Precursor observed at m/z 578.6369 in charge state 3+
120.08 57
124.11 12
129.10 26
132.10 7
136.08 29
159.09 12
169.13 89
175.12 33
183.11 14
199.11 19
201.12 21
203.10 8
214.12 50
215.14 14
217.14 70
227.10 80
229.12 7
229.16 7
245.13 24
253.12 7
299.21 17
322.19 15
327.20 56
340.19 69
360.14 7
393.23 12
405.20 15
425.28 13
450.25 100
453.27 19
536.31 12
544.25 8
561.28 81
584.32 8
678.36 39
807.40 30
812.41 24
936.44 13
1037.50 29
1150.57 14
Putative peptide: LMPEIITEEVEGAFR [confident, 99%]
Modifications: none
Molecular formula: C77H124N18O25S
Precursor mass error: +10.5 ppm
Matched intensity: 65%
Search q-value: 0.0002
Taxon: Nematostella vectensis
Precursor neutral mass: 1732.889 Da
Residues the ladder does not order: L1-M2, P3-I5, V10-E11
Fragment assignments: 175.12 = y1, 322.19 = y2, 393.23 = y3, 450.25 = y4, 678.36 = y6, 807.40 = y7, 936.44 = y8, 1037.50 = y9, 1150.57 = y10, 245.13 = b2, 584.32 = b5, 561.28 = y5-H2O, 217.14 = a2, 199.11 = internal-PE-CO, 201.12 = internal-EV-CO, 215.14 = internal-IT, 227.10 = internal-PE, 229.12 = internal-EV, 340.19 = internal-PEI, 360.14 = internal-TEE, 453.27 = internal-PEII, 120.08 = Imm-F

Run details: The analysed material came from Nematostella vectensis. The sample: material: whole polyps (3 females pooled); strain: North Carolina population; treatment: control (20 °C, normal conditions). Protease: trypsin. Instrument: Q Exactive (fragmentation by HCD).